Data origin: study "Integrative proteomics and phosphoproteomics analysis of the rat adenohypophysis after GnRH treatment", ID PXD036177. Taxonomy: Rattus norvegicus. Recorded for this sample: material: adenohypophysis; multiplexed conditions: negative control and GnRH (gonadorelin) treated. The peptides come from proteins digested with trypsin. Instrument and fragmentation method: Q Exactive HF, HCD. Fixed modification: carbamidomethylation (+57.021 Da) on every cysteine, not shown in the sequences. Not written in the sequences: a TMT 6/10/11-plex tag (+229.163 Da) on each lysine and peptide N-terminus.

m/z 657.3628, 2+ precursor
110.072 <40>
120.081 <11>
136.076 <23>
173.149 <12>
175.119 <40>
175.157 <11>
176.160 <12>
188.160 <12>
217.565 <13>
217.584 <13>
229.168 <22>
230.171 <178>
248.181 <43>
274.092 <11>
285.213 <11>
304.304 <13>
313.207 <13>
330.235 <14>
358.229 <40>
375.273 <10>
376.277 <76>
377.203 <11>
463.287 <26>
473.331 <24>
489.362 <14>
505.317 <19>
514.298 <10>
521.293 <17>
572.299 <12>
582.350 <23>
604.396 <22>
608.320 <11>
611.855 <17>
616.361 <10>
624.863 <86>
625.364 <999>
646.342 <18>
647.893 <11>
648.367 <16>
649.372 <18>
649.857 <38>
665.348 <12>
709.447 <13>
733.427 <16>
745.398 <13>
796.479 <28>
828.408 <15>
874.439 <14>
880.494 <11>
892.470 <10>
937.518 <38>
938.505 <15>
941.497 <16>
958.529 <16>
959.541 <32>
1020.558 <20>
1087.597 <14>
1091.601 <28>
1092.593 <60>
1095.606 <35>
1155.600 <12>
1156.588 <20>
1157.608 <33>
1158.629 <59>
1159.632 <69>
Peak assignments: 376.277 (y1 +K), 505.317 (y2 +E), 604.396 (y3 +V), 733.427 (y4 +E), 880.494 (y5 +F), 937.518 (y6 +G), 377.203 (b1 +M[+15.9949]), 646.342 (b4-CH4SO), 625.364 (precursor-CH4SO^2), 120.081 (immonium F), 230.171 (tag ion)
Peptide call: M[+15.9949]GFEVEK [90%]
Calculated monoisotopic mass: 1312.7103 Da
Error: +0.6 ppm
Cleavages seen: 6 of 6
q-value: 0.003
Source protein: Ataxin-10 (Atxn10, Q9ER24)
Residues: 453-459
Taxon: Rattus norvegicus